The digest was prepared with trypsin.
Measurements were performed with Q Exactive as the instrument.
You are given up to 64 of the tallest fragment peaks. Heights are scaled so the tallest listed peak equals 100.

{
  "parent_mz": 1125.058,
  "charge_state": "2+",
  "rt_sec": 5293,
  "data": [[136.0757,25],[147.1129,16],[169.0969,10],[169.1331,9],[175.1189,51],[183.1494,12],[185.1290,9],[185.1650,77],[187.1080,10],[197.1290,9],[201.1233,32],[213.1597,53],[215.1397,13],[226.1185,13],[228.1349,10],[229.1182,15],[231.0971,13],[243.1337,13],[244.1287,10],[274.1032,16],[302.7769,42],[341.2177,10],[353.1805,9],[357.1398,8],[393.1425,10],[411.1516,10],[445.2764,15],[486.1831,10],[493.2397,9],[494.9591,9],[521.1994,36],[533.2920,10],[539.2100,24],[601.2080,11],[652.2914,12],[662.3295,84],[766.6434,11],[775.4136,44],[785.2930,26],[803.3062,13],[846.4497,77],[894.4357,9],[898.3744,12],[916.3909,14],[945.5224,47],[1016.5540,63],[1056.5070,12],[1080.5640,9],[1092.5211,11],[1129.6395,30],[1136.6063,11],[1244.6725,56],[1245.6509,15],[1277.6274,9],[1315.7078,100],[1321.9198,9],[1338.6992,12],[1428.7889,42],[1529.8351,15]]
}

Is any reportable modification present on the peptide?
No, none to report.

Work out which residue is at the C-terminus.
Lysine, i.e. K.

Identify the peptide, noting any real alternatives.
1. SGETEDTTIADLAVALNCGQIK (prob. 99%)

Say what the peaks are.
147.1129 y1, 445.2764 y4, 662.3295 y6, 775.4136 y7, 846.4497 y8, 945.5224 y9, 1016.5540 y10, 1129.6395 y11, 1244.6725 y12, 1315.7078 y13, 1428.7889 y14, 1529.8351 y15, 274.1032 b3, 357.1398 b4-H2O, 486.1831 b5-H2O, 601.2080 b6-H2O, 803.3062 b8-H2O, 916.3909 b9-H2O, 185.1290 int IA, 197.1290 int TI-H2O, 201.1233 int DL-CO, 215.1397 int TI, 228.1349 int LN, 229.1182 int DL, 231.0971 int ET